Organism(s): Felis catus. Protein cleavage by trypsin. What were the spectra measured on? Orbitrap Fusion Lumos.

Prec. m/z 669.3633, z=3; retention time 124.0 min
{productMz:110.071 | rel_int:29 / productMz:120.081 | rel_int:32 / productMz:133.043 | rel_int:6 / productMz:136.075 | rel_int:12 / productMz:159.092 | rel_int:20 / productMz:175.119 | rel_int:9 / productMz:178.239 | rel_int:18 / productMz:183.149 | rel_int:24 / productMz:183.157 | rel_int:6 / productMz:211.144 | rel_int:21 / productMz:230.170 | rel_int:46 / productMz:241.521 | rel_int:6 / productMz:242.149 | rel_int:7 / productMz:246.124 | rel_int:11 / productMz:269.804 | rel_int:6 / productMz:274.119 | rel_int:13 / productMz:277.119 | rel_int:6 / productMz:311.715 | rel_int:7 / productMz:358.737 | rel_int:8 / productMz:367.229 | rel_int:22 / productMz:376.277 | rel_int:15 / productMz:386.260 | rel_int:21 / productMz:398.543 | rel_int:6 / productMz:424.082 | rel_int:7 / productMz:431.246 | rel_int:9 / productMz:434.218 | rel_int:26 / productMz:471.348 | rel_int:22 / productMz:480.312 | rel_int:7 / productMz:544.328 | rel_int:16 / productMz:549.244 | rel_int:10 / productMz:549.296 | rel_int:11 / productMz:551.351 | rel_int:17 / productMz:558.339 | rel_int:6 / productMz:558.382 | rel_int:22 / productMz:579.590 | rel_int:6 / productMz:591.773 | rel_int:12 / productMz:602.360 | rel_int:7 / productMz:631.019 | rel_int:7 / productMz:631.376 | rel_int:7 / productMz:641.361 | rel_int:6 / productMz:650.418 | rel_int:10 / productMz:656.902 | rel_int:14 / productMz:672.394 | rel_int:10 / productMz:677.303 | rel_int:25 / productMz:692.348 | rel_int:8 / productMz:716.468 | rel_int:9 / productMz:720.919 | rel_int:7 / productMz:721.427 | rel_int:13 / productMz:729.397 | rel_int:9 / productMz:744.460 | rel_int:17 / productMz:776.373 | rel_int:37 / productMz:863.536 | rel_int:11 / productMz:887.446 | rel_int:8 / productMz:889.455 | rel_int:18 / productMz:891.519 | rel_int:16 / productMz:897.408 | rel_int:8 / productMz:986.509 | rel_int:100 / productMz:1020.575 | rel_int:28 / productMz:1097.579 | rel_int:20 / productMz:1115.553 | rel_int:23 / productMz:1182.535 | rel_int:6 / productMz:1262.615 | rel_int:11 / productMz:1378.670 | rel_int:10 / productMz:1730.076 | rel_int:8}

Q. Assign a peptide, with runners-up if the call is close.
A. LK(+229.16)SWFEPLVQDMQR
Match confidence: 99%
Other contenders: none

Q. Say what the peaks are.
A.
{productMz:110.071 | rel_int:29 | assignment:? / productMz:120.081 | rel_int:32 | assignment:imm F / productMz:133.043 | rel_int:6 | assignment:? / productMz:136.075 | rel_int:12 | assignment:? / productMz:159.092 | rel_int:20 | assignment:imm W / productMz:175.119 | rel_int:9 | assignment:y1 / productMz:178.239 | rel_int:18 | assignment:? / productMz:183.149 | rel_int:24 | assignment:internal-PL-28 / productMz:183.157 | rel_int:6 | assignment:? / productMz:211.144 | rel_int:21 | assignment:internal-PL / productMz:230.170 | rel_int:46 | assignment:intact tag / productMz:241.521 | rel_int:6 | assignment:? / productMz:242.149 | rel_int:7 | assignment:? / productMz:246.124 | rel_int:11 | assignment:internal-SW-28 / productMz:269.804 | rel_int:6 | assignment:? / productMz:274.119 | rel_int:13 | assignment:internal-SW / productMz:277.119 | rel_int:6 | assignment:internal-FE / productMz:311.715 | rel_int:7 | assignment:? / productMz:358.737 | rel_int:8 | assignment:? / productMz:367.229 | rel_int:22 | assignment:? / productMz:376.277 | rel_int:15 | assignment:? / productMz:386.260 | rel_int:21 | assignment:? / productMz:398.543 | rel_int:6 | assignment:? / productMz:424.082 | rel_int:7 | assignment:? / productMz:431.246 | rel_int:9 | assignment:? / productMz:434.218 | rel_int:26 | assignment:y3 / productMz:471.348 | rel_int:22 | assignment:b2 / productMz:480.312 | rel_int:7 | assignment:? / productMz:544.328 | rel_int:16 | assignment:? / productMz:549.244 | rel_int:10 | assignment:y4 / productMz:549.296 | rel_int:11 | assignment:? / productMz:551.351 | rel_int:17 | assignment:? / productMz:558.339 | rel_int:6 | assignment:? / productMz:558.382 | rel_int:22 | assignment:b3 / productMz:579.590 | rel_int:6 | assignment:? / productMz:591.773 | rel_int:12 | assignment:? / productMz:602.360 | rel_int:7 | assignment:? / productMz:631.019 | rel_int:7 | assignment:? / productMz:631.376 | rel_int:7 | assignment:internal-K(+229.16)SW / productMz:641.361 | rel_int:6 | assignment:? / productMz:650.418 | rel_int:10 | assignment:? / productMz:656.902 | rel_int:14 | assignment:? / productMz:672.394 | rel_int:10 | assignment:? / productMz:677.303 | rel_int:25 | assignment:y5 / productMz:692.348 | rel_int:8 | assignment:? / productMz:716.468 | rel_int:9 | assignment:a4 / productMz:720.919 | rel_int:7 | assignment:? / productMz:721.427 | rel_int:13 | assignment:? / productMz:729.397 | rel_int:9 | assignment:? / productMz:744.460 | rel_int:17 | assignment:b4 / productMz:776.373 | rel_int:37 | assignment:y6 / productMz:863.536 | rel_int:11 | assignment:? / productMz:887.446 | rel_int:8 | assignment:? / productMz:889.455 | rel_int:18 | assignment:y7 / productMz:891.519 | rel_int:16 | assignment:? / productMz:897.408 | rel_int:8 | assignment:? / productMz:986.509 | rel_int:100 | assignment:y8 / productMz:1020.575 | rel_int:28 | assignment:b6 / productMz:1097.579 | rel_int:20 | assignment:? / productMz:1115.553 | rel_int:23 | assignment:y9 / productMz:1182.535 | rel_int:6 | assignment:? / productMz:1262.615 | rel_int:11 | assignment:y10 / productMz:1378.670 | rel_int:10 | assignment:? / productMz:1730.076 | rel_int:8 | assignment:?}

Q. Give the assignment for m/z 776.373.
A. The ion at m/z 776.373 is y6, corresponding to the last 6 residues (VQDMQR), charge 1+.

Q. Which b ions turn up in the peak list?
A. b2, b3, b4 and b6.

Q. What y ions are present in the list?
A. y1, y3, y4, y5, y6, y7, y8, y9 and y10.

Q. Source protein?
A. Apolipoprotein E (NOP53, A0ABI7Y5R7), residues 481 to 494.